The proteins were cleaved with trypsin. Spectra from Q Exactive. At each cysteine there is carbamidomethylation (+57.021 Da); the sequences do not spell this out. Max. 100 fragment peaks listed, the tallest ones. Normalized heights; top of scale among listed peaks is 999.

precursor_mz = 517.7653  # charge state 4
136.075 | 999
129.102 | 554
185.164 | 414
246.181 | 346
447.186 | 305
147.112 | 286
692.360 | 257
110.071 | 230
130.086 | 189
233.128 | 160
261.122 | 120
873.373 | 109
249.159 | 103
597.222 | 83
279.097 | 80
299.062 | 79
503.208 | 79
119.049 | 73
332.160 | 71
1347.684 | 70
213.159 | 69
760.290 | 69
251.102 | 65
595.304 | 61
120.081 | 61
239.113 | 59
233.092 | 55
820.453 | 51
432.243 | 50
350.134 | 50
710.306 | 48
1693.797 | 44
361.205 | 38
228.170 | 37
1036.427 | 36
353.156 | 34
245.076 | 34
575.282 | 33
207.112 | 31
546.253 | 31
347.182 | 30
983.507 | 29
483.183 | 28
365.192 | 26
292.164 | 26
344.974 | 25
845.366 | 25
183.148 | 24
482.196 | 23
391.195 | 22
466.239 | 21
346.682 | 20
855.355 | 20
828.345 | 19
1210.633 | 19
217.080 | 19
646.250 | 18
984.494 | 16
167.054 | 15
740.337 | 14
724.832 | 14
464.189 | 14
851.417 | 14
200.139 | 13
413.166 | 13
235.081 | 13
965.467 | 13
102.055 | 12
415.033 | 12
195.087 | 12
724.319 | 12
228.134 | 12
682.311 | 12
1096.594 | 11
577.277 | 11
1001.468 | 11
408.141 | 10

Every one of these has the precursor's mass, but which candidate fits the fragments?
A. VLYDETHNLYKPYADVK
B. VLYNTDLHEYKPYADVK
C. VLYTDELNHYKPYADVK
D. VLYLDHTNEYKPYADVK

The peptide is VLYDETHNLYKPYADVK (A).

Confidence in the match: high, 99%
Annotated peaks:
102.06	immonium E
110.07	immonium H
129.10	y1-H2O
130.09	y1-NH3
136.08	immonium Y
147.11	y1
185.16	a2
200.14	int. NL-CO
213.16	b2
217.08	int. DE-CO
228.13	int. NL
228.17	y2-H2O
233.13	int. PY-CO
239.11	int. TH
245.08	int. DE
246.18	y2
251.10	int. YD-CO
261.12	int. PY
279.10	int. YD
292.16	int. YK
332.16	int. PYA
346.68	y6 2+
350.13	int. YAD
353.16	int. THN
361.21	y3
365.19	int. HNL
391.20	int. NLY
408.14	int. YDE
432.24	y4
447.19	int. PYAD
466.24	int. THNL
482.20	int. ETHN
483.18	int. DETH
546.25	int. PYADV
595.30	y5
692.36	y6
820.45	y7
983.51	y8
1096.59	y9
1210.63	y10
1347.68	y11